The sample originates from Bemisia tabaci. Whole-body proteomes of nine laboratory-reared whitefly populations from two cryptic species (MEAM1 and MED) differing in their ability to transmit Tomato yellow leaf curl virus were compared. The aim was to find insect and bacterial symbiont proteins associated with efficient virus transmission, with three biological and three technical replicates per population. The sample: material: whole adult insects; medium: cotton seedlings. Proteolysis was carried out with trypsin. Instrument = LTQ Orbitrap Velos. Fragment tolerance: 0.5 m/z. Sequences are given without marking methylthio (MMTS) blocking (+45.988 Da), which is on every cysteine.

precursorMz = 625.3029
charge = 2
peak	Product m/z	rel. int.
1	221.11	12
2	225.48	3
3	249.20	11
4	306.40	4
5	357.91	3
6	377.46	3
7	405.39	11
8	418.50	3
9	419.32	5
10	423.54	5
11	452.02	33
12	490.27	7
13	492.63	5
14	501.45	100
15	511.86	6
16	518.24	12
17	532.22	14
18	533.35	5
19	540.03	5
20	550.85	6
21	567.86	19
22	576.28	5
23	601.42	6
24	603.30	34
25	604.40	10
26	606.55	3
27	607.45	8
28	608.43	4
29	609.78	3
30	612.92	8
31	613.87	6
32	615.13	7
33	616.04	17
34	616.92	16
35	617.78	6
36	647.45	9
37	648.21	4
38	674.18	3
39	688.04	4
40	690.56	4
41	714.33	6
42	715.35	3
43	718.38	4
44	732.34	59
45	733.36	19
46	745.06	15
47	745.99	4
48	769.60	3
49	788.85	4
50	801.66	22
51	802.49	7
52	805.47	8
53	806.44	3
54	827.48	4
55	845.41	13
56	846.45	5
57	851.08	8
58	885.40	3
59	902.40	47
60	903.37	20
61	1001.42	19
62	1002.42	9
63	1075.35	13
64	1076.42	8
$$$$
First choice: CVVGIEANKDR
ID confidence: 99%
Next best: none found
Modified residues: only the fixed ones; Theoretical neutral mass: 1248.5955 Da; Share of listed intensity explained: 67%; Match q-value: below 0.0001; Protein match: fumarate hydratase (BEMITA_LOCUS5487, A0A7S5HFZ5); Protein positions: 426-436; Protein's organism: Bemisia tabaci
Fragment matches:
y9++ 501.45
y6 732.34
y8 902.40
y5 603.30
y8++ 452.02
y8 iso1 903.37
y6 iso1 733.36
y9 1001.42
precursor-H2O++ 616.04
y4 532.22
b10 1075.35
y7 845.41
a2 221.11
b5 518.24
b2 249.20
y5 iso1 604.40
y9 iso1 1002.42
b10 iso1 1076.42
a5 490.27
y6-H2O 714.33
y10++ 550.85
y4 iso1 533.35
y7 iso1 846.45
b7 718.38
y7-H2O 827.48
y8-NH3 885.40